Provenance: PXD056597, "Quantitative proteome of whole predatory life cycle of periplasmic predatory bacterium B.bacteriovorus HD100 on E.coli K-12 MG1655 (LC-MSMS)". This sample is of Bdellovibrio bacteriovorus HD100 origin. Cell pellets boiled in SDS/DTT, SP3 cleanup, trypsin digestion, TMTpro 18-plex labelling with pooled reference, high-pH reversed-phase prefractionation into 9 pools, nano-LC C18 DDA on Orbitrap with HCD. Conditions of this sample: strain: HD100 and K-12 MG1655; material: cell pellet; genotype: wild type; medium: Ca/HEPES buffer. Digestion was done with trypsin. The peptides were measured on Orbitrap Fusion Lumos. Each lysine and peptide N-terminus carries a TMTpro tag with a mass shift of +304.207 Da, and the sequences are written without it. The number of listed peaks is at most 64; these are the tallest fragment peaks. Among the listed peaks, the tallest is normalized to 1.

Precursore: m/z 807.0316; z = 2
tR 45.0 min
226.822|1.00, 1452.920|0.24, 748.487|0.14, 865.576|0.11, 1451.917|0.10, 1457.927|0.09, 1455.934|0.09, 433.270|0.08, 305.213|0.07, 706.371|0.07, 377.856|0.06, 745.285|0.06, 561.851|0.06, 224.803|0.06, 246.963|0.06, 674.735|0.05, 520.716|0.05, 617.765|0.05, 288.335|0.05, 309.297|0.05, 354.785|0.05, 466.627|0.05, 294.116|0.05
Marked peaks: 748.487 (y_4+), 433.270 (b_2+), 865.576 (b_3+), 305.213 (intact tag)
Interpretation: GAKISPK
How sure: 0.75
Measured neutral mass: 1612.049 Da